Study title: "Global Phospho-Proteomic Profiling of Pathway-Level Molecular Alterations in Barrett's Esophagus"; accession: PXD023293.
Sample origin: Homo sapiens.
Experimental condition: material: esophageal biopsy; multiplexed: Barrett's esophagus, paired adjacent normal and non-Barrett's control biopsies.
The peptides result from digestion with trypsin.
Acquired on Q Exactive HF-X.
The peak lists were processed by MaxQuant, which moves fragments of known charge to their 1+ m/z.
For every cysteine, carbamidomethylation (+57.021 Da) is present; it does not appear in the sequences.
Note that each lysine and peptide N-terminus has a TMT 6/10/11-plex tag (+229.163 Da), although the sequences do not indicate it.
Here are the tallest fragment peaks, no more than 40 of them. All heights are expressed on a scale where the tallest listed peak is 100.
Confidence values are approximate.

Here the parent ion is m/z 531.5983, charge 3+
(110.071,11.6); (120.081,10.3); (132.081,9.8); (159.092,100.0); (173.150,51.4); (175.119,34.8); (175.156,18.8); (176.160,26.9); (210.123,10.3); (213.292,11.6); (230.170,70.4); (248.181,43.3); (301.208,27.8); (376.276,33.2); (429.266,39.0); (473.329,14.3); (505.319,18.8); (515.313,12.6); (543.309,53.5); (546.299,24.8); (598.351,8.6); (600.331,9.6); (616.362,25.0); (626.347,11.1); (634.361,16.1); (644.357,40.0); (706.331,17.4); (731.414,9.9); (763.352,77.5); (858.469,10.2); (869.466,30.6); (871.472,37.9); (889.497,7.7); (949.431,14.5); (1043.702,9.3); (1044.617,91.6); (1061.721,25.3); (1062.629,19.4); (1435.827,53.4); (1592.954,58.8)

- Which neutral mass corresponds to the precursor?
  Neutral mass = 3 × (m/z − 1.00728) = 1591.773 Da.

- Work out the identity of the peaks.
  - 175.119: y1 +R
- 546.299: y5
- 706.331: y6 +C
- 763.352: y7 +G
- 949.431: y8 +W
- 301.208: b1 +A
- 429.266: b2 +Q
- 543.309: b3 +N
- 644.357: b4 +T
- 626.347: b4-H2O
- 515.313: a3
- 616.362: a4
- 159.092: W immonium
- 230.170: whole tag

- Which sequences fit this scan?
  * AQNTWGCGNSLR | 99%